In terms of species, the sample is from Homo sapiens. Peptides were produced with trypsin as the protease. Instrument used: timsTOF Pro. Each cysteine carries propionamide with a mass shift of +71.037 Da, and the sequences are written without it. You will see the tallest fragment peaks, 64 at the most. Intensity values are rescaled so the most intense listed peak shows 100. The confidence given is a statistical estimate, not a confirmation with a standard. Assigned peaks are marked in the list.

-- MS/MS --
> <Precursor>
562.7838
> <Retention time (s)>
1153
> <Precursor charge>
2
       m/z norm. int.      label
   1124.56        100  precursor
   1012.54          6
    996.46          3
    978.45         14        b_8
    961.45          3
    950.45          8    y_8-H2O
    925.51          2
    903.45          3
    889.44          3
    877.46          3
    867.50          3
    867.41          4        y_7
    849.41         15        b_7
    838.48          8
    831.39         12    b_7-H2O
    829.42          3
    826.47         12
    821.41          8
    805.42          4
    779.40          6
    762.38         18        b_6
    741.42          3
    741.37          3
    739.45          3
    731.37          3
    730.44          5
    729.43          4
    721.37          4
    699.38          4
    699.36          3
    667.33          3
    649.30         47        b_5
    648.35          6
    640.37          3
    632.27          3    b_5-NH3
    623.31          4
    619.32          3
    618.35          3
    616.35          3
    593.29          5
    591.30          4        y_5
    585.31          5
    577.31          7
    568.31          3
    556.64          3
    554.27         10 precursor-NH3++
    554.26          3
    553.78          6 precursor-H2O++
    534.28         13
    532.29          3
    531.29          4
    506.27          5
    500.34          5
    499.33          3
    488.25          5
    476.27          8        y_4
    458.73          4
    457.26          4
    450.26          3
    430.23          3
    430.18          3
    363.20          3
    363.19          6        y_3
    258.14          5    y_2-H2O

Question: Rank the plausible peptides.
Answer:
#1 RTFEDISEK (99%)

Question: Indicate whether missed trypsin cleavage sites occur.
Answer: 1: after R1.

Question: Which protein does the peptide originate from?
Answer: Glutathione synthetase (GSS, P48637), residues 237 to 245.